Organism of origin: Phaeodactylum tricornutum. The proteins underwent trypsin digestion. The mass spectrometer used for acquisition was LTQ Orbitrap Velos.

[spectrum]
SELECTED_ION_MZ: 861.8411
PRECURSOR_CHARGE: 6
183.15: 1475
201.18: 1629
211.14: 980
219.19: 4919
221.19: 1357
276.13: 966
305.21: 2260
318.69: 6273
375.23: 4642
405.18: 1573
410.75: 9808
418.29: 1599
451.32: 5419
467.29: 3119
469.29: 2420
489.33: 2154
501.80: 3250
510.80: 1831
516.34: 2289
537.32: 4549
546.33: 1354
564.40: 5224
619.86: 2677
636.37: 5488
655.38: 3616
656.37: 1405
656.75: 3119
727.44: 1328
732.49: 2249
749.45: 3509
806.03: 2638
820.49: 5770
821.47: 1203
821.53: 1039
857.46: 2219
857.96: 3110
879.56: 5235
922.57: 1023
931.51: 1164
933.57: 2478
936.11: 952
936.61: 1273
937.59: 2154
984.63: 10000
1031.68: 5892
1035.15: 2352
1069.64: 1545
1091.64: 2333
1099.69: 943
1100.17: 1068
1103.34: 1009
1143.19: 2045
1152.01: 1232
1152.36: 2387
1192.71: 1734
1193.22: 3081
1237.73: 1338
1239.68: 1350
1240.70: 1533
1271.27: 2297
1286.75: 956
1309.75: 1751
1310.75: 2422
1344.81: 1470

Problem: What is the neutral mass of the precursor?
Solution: Taking the proton mass 1.00728 off the m/z and then multiplying by 6 gives 5165.003 Da.

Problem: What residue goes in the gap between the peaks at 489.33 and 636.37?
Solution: With a residue mass of 147.04, methionine (M) with oxidation matches the gap of 147.04.

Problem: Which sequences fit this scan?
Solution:
* [+304.2054]-LAM[+15.9949]IAISAFAFQEFVSK[+304.2054]FGVVSETPIFFK[+304.2054]PIGTVIK[+304.2054] | 0.99

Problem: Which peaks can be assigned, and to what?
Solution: PI-CO internal (183.15) | PI internal (211.14) | FQ internal (276.13) | tag ion (305.21) | FQE internal (405.18) | b(1) (418.29) | y(1) (451.32) | b(2) (489.33) | y(7)²⁺ (516.34) | y(2) (564.40) | b(3) (636.37) | y(12)³⁺ (656.75) | FFK[+304.2054] internal (727.44) | y(8)²⁺ (732.49) | b(4) (749.45) | y(9)²⁺ (806.03) | b(5) (820.49) | y(5) (821.53) | y(10)²⁺ (879.56) | b(6) (933.57) | PIFFK[+304.2054] internal (937.59) | y(12)²⁺ (984.63) | y(7) (1031.68) | y(13)²⁺ (1035.15) | y(21)³⁺ (1069.64) | b(8) (1091.64) | y(15)²⁺ (1143.19) | y(16)²⁺ (1192.71) | y(16)²⁺ 13C (1193.22) | b(10) (1309.75) | b(10) 13C (1310.75)

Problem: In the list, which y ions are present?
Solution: y1, y2, y5, y7, y8, y9, y10, y12, y13, y15, y16 and y21.

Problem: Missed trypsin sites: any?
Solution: Number missed: 1, directly after K17.